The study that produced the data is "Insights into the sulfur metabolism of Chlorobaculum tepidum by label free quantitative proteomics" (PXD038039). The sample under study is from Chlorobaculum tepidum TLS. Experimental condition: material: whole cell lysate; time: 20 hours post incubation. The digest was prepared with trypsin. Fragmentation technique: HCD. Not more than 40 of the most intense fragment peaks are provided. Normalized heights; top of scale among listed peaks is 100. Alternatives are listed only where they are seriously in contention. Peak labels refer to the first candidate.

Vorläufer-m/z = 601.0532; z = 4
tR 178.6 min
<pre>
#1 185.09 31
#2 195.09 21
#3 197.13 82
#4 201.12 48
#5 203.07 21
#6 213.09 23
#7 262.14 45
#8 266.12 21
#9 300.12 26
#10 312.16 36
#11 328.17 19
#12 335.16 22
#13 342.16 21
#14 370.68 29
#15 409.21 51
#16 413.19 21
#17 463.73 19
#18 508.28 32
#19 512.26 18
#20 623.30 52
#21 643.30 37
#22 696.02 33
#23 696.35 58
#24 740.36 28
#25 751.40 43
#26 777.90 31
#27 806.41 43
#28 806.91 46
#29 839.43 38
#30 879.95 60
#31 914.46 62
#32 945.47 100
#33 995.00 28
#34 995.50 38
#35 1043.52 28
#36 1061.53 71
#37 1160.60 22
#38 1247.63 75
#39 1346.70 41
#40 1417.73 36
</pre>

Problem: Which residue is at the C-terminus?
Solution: K (lysine).

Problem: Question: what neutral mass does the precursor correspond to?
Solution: It comes to 2400.184 Da, via (m/z − 1.00728) × 4.

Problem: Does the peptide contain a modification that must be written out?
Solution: No reportable modification.

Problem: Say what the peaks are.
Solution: 262.14: y2; 409.21: y3; 508.28: y4; 623.30: y5; 312.16: y5²⁺; 751.40: y6; 914.46: y7; 1061.53: y8; 1160.60: y9; 1247.63: y10; 1346.70: y11; 1417.73: y12; 777.90: y13²⁺; 806.41: y14²⁺; 879.95: y15²⁺; 945.47: y16²⁺; 995.00: y17²⁺; 1043.52: y18²⁺; 696.02: y18³⁺; 201.12: b2; 185.09: internal DP-CO; 195.09: internal GH; 197.13: internal PV; 203.07: internal SD; 213.09: internal DP; 266.12: internal GHA; 300.12: internal SDP; 328.17: internal PVM; 342.16: internal FGH; 413.19: internal FGHA; 696.35: y18³⁺ iso1; 806.91: y14²⁺ iso1; 995.50: y17²⁺ iso1

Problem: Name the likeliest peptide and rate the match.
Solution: ISDPVMFGHAVSVFYKDVFDK
Certainty: 99%
Other contenders: nothing close

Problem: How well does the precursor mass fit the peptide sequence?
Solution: Theory gives m/z 601.0529; the error is then +0.5 ppm.

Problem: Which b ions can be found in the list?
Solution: b2.

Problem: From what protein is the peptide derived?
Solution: Isocitrate dehydrogenase [NADP] (icd, Q8KFH5), residues 262 to 282.

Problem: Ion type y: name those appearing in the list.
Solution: y2, y3, y4, y5, y6, y7, y8, y9, y10, y11, y12, y13, y14, y15, y16, y17 and y18.